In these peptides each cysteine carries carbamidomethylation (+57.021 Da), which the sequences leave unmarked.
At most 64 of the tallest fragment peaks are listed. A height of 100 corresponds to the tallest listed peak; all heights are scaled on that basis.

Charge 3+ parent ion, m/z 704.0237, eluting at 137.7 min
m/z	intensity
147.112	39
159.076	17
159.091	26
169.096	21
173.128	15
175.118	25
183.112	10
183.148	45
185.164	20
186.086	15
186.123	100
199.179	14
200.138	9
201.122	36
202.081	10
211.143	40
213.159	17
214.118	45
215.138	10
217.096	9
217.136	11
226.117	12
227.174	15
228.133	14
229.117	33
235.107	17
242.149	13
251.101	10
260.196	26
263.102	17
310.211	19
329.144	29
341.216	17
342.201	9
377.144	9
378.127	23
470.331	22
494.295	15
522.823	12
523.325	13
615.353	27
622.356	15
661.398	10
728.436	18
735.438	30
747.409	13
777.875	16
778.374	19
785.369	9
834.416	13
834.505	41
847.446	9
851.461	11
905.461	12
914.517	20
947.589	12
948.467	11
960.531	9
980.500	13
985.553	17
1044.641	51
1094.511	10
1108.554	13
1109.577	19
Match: FDDFNNQGQPLVIQFTVK
Estimated probability: 0.99
Formula: C97H144N24O29
Monoisotopic mass: 2109.0531 Da
Precursor mass error: -1.8 ppm
Bond coverage: 9 of 17
From protein: Calreticulin (CALR, A0A671VE88)
Residues: 82-99
Species: Sparus aurata
Stretches of unproven order: F1-D2, F4-Q9, F15-V17
Peak annotations: 147.112 y1, 235.107 a2, 263.102 b2, 310.211 internal-PLV, 341.216 internal-VIQ, 377.144 internal-DFN, 378.127 b3, 494.295 y4, 522.823 y9^2, 523.325 y9^2 iso1, 622.356 y5, 735.438 y6, 834.505 y7, 947.589 y8, 1044.641 y9

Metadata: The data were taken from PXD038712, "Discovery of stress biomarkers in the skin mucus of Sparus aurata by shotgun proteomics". The sample derives from Sparus aurata. Conditions of this sample: material: skin mucus; treatment: hypoxia. The enzyme used for digestion was trypsin. Acquisition instrument: Q Exactive.